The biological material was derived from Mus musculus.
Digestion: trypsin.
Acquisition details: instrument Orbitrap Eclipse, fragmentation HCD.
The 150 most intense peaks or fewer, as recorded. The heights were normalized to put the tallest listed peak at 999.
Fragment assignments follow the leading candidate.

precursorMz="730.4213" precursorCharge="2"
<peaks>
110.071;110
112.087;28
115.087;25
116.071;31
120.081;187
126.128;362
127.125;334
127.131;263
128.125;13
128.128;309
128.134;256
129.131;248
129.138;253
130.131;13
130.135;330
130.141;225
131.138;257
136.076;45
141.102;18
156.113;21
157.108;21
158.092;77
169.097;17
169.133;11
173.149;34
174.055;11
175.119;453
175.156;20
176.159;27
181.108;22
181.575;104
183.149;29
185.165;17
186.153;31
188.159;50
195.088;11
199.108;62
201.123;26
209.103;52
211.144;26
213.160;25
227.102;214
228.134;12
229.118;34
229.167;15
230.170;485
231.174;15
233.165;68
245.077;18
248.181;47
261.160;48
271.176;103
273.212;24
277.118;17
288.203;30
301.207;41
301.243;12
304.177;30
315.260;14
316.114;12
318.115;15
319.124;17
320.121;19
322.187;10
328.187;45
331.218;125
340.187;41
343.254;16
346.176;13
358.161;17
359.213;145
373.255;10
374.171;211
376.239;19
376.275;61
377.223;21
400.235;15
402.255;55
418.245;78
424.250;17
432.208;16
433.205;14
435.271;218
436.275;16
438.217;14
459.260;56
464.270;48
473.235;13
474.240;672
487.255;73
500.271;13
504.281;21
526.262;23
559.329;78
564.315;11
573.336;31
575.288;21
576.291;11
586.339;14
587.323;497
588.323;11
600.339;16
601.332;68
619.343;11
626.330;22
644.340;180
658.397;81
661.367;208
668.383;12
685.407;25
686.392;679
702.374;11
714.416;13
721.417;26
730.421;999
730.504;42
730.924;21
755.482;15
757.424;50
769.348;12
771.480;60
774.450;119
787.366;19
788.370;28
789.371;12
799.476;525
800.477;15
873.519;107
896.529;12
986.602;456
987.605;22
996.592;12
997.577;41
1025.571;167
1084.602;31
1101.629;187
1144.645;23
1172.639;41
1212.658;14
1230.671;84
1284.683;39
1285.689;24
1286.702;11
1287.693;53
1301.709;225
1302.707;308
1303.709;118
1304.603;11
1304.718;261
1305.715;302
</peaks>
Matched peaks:
175.119: y1
288.203: y2
435.271: y3
564.315: y4
661.367: y5
774.450: y6
873.519: y7
986.602: y8
1101.629: y9
359.213: b1
474.240: b2
587.323: b3
686.392: b4
799.476: b5
896.529: b6
1025.571: b7
1172.639: b8
157.108: y1-H2O
158.092: y1-NH3
271.176: y2-NH3
418.245: y3-NH3
644.340: y5-NH3
757.424: y6-NH3
1084.602: y9-NH3
668.383: b4-H2O
331.218: a1
559.329: a3
658.397: a4
771.480: a5
997.577: a7
1144.645: a8
721.417: precursor-H2O++
730.421: precursor++
183.149: internal LP-CO
185.165: internal LV-CO
199.108: internal PE-CO
201.123: internal DL-CO
211.144: internal LP
213.160: internal LV
227.102: internal PE
229.118: internal DL
233.165: internal FL-CO
261.160: internal FL
277.118: internal EF
328.187: internal DLV
340.187: internal LPE
374.171: internal PEF
487.255: internal LPEF
112.087: Imm-R-NH3
120.081: Imm-F
230.170: cleaved tag
126.128: reporter ion
127.125: reporter ion
127.131: reporter ion
128.125: reporter ion
128.128: reporter ion
128.134: reporter ion
129.131: reporter ion
129.138: reporter ion
130.131: reporter ion
130.135: reporter ion
130.141: reporter ion
131.138: reporter ion
231.174: cleaved tag M+1
436.275: y3 M+1
588.323: b3 M+1
730.924: precursor++ M+1
800.477: b5 M+1
987.605: y8 M+1
Suggested sequence: [+229.1629]-EDLVLPEFLR 99%
Formula: C65[13C]4H111N14[15N]O19
Theoretical neutral mass: 1458.8285 Da
Explained intensity: 78%
Cleavages seen: 9 of 9
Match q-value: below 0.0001
Observed mass: 1458.828 Da
Order taken from the database: none